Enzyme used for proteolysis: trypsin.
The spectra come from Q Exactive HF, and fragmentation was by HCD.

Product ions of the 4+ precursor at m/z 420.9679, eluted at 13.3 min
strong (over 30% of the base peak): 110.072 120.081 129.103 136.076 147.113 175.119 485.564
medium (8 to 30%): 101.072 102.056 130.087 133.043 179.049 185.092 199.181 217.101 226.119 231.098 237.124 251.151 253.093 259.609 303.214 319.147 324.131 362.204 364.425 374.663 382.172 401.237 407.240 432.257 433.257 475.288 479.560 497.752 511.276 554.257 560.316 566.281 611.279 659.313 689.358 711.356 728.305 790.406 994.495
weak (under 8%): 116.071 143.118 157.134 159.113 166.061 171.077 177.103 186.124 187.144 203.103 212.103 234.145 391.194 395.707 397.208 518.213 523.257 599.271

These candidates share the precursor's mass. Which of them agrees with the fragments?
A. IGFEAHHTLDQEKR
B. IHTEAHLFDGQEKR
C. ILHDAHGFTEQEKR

C, i.e. ILHDAHGFTEQEKR. The matched b and y ions number 5 for A, 6 for B and 13 for C.

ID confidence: high, 99%
Assigned peaks: 175.12 (y(1)+) | 303.21 (y(2)+) | 432.26 (y(3)+) | 560.32 (y(4)+) | 689.36 (y(5)+) | 790.41 (y(6)+) | 395.71 (y(6)++) | 994.50 (y(8)+) | 497.75 (y(8)++) | 566.28 (y(9)++) | 659.31 (y(11)++) | 485.56 (y(12)+++) | 364.43 (y(12)++++) | 523.26 (y(13)+++) | 199.18 (a(2)+) | 324.13 (int. HDA) | 101.07 (immonium Q) | 102.06 (immonium E) | 110.07 (immonium H) | 120.08 (immonium F)